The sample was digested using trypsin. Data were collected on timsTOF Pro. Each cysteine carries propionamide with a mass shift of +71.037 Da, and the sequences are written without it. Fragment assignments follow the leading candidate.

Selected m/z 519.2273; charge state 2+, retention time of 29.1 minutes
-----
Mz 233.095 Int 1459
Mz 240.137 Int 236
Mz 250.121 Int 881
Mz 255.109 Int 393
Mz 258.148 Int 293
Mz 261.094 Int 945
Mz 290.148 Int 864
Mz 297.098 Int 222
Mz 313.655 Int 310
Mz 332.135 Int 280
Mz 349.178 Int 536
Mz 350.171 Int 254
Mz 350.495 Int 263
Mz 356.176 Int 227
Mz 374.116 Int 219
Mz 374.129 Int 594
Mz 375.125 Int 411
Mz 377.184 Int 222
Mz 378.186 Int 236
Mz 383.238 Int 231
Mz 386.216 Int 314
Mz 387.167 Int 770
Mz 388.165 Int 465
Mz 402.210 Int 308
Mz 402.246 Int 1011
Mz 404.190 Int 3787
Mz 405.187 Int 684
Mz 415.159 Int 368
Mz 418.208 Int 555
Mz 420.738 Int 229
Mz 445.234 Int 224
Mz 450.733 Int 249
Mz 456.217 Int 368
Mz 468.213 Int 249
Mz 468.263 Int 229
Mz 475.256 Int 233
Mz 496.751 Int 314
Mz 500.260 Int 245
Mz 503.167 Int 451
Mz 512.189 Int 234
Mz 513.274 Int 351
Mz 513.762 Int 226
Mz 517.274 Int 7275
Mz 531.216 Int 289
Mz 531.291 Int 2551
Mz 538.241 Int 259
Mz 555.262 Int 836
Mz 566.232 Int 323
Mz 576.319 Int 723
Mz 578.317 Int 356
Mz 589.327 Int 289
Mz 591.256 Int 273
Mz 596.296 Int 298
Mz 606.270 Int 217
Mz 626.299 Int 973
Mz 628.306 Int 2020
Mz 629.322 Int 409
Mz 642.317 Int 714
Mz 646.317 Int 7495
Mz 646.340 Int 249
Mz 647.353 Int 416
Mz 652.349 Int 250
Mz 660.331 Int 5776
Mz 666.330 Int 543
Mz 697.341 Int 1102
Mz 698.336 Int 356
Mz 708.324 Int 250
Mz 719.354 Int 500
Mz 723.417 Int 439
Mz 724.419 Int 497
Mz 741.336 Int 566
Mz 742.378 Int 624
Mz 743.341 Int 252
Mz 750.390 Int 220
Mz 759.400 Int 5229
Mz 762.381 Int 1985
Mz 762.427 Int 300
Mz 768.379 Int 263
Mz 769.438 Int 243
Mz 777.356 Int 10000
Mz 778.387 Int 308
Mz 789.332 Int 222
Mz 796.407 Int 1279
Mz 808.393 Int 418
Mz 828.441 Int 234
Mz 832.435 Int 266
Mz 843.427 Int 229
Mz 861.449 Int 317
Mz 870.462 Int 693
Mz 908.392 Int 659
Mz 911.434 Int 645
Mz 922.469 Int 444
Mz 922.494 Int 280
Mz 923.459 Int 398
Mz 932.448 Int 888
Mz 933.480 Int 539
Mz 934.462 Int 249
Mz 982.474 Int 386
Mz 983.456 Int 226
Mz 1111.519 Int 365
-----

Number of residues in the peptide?
The peptide has 8 residues.

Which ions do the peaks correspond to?
233.095 [a(2)+], 261.094 [b(2)+], 290.148 [y(2)+], 374.116 [b(3)-H2O+], 387.167 [y(3)-NH3+], 404.190 [y(3)+], 503.167 [b(4)-H2O+], 517.274 [y(4)+], 628.306 [y(5)-H2O+], 646.317 [y(5)+], 777.356 [y(6)+], 908.392 [y(7)+]

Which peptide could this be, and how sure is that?
EMMELNDR [99%]

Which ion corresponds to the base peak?
For m/z 777.356, the assignment is y(6)+: the last 6 residues (MELNDR), charge 1+.

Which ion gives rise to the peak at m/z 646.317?
m/z: 646.317 | Ion: y(5)+ | Description: the last 5 residues (ELNDR), charge 1+

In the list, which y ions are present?
y2, y3, y4, y5, y6 and y7.

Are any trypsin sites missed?
No, none.